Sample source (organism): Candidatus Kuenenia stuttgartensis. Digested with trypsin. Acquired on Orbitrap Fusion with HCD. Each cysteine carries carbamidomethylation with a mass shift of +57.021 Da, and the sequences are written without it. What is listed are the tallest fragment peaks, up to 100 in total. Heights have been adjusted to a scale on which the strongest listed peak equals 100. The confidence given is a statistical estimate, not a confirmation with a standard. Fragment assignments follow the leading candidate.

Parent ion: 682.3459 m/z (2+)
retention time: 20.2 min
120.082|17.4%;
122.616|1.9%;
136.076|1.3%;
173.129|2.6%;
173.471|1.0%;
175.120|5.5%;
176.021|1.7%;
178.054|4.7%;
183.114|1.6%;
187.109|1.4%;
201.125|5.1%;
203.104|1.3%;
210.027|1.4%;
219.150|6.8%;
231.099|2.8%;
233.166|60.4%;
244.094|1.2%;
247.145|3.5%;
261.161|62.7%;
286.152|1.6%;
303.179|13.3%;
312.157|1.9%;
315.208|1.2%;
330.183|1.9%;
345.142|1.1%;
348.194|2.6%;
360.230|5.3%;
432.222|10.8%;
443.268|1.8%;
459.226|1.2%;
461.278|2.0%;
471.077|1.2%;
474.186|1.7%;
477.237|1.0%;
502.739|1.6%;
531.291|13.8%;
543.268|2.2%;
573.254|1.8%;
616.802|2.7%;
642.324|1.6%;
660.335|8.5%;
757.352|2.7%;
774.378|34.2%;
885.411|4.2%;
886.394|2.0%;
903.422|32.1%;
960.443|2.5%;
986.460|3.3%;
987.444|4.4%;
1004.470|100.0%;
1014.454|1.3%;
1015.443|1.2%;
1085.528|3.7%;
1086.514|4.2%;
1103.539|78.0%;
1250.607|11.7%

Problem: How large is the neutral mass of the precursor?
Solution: The expression (m/z − 1.00728) × 2 evaluates to 1362.677 Da.

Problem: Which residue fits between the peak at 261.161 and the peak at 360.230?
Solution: Spacing 99.069 -> valine (V), residue mass 99.068.

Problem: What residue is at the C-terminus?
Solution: It is arginine (R).

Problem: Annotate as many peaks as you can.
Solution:
  175.120 y1 +R
  303.179 y2 +Q
  432.222 y3 +E
  531.291 y4 +V
  660.335 y5 +E
  774.378 y6 +N
  903.422 y7 +E
  1004.470 y8 +T
  502.739 y8^2+
  1103.539 y9 +V
  1250.607 y10 +F
  261.161 b2 +IF
  360.230 b3 +V
  461.278 b4 +T
  286.152 y2-17
  642.324 y5-18
  757.352 y6-17
  885.411 y7-18
  886.394 y7-17
  986.460 y8-18
  987.444 y8-17
  1085.528 y9-18
  1086.514 y9-17
  543.268 y9-18^2+
  616.802 y10-18^2+
  443.268 b4-18
  233.166 a2
  173.129 internal VT-28
  183.114 internal VT-18
  201.125 internal VT
  203.104 internal TE-28
  219.150 internal FV-28
  231.099 internal TE
  244.094 internal EN
  247.145 internal FV
  330.183 internal FVT-18
  345.142 internal TEN
  348.194 internal FVT
  474.186 internal TENE
  477.237 internal FVTE
  120.082 imm(F)

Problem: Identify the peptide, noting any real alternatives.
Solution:
1. IFVTENEVEQR (99%)